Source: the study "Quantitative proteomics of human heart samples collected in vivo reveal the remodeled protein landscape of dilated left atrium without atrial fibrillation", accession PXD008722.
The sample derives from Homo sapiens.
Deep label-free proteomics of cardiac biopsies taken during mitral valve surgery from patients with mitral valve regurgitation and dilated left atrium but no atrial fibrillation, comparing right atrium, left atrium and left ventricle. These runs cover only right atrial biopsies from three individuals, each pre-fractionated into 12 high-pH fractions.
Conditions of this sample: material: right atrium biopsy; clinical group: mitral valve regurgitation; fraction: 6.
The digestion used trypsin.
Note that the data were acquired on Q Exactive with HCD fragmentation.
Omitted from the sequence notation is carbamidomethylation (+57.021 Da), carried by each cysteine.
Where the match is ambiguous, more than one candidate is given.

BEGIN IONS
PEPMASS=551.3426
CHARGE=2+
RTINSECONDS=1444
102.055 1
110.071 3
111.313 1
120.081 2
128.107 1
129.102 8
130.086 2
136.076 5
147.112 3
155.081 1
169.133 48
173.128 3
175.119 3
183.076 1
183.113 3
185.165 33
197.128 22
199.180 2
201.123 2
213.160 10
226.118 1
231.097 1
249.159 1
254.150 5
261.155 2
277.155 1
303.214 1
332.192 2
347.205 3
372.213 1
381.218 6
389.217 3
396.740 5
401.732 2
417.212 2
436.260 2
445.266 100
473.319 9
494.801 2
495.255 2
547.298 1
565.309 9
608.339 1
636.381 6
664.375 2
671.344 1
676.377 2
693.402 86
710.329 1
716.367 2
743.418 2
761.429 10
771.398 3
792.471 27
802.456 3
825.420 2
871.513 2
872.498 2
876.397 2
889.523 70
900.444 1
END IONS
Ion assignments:
m/z 147.112: y1
m/z 303.214: y2
m/z 473.319: y4
m/z 636.381: y5
m/z 693.402: y6
m/z 347.205: y6^2
m/z 792.471: y7
m/z 396.740: y7^2
m/z 889.523: y8
m/z 445.266: y8^2
m/z 494.801: y9^2
m/z 213.160: b2
m/z 129.102: y1-H2O
m/z 130.086: y1-NH3
m/z 676.377: y6-NH3
m/z 872.498: y8-NH3
m/z 185.165: a2
m/z 169.133: internal VP-CO
m/z 197.128: internal VP
m/z 254.150: internal PVG
m/z 417.212: internal PVGY
m/z 136.076: Y immonium
Call: LVPVGYGIRK (near certain, 99%)
Modifications: none; Elemental formula: C52H88N14O12; Monoisotopic mass: 1100.6706 Da; Source protein: Elongation factor 1-delta (EEF1D, P29692); Residues: 233-242; Protein's organism: Homo sapiens; Observed mass: 1100.671 Da; Order not fixed by the main ion series: G7-I8